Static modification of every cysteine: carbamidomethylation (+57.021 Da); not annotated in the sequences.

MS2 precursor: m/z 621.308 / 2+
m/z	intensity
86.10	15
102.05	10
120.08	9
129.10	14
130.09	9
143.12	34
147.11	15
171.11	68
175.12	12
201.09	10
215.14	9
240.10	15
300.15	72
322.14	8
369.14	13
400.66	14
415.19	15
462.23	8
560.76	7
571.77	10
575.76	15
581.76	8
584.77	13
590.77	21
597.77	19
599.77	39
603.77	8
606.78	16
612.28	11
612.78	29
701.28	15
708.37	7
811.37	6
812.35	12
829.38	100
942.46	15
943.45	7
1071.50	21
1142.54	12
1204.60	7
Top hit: no confident match
Measured neutral mass: 1240.601 Da

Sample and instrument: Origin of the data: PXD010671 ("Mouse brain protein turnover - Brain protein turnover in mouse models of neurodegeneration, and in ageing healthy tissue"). Derived from Mus musculus. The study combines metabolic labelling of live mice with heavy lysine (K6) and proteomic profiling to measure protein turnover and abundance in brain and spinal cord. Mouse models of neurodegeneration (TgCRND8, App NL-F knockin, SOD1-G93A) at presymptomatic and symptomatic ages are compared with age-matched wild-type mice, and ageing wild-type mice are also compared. Experimental condition: medium: heavy lysine (13C6-lysine) diet. The enzyme used for digestion was trypsin. Recorded with HCD fragmentation (instrument: Q Exactive).